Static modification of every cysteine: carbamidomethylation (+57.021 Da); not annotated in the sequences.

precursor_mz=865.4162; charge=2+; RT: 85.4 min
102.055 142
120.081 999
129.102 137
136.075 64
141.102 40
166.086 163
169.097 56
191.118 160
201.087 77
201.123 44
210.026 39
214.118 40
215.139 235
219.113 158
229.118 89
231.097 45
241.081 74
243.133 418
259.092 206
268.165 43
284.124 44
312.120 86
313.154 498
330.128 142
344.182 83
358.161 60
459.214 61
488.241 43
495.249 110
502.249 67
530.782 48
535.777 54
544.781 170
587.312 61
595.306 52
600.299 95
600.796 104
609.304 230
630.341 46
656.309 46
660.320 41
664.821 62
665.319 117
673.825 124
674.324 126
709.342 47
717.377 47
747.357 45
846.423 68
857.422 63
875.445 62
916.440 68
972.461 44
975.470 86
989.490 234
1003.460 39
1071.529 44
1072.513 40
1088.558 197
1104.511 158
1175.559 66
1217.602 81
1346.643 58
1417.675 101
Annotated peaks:
* 166.09 = y1
* 313.15 = y2
* 243.13 = b2
* 344.18 = b3
* 502.25 = b5
* 630.34 = b6
* 717.38 = b7
* 875.45 = b9
* 989.49 = b10
* 495.25 = b10++
* 1088.56 = b11
* 544.78 = b11++
* 1217.60 = b12
* 609.30 = b12++
* 1346.64 = b13
* 673.83 = b13++
* 1417.68 = b14
* 709.34 = b14++
* 972.46 = b10-NH3
* 1071.53 = b11-NH3
* 535.78 = b11-H2O++
* 600.30 = b12-H2O++
* 664.82 = b13-H2O++
* 215.14 = a2
* 191.12 = internal AF-CO
* 201.09 = internal EA
* 201.12 = internal VE-CO
* 214.12 = internal NV
* 219.11 = internal AF
* 229.12 = internal VE
* 231.10 = internal ET
* 241.08 = internal EE-H2O
* 259.09 = internal EE
* 312.12 = internal EEA-H2O
* 330.13 = internal EEA
* 358.16 = internal VEE
* 102.06 = Imm-E
* 120.08 = Imm-F
* 600.80 = b12-H2O++ isotope
* 674.32 = b13++ isotope
Hits:
1. LETSAKSSANVEEAFF, 0.99
PTMs: none; Theoretical neutral mass: 1728.8206 Da; Explained intensity: 79%; Cleavages seen: 12 of 15; Protein: Ras-related protein Rab-8B (RAB8B, Q92930); Protein positions: 148-163; Observed mass: 1728.818 Da; Residues the ladder does not order: L1-E2, S4-A5, S8-A9

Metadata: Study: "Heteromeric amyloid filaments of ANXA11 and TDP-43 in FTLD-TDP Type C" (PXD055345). Sampled organism(s): Homo sapiens. Sample details: material: prefrontal cortex, sarkosyl-insoluble filament extract; clinical group: FTLD-TDP type C; extract: sarkosyl-insoluble, chymotrypsin digest; fraction: 2. Peptides were generated by digestion with chymotrypsin. Fragmentation by HCD; spectra measured on Q Exactive Plus.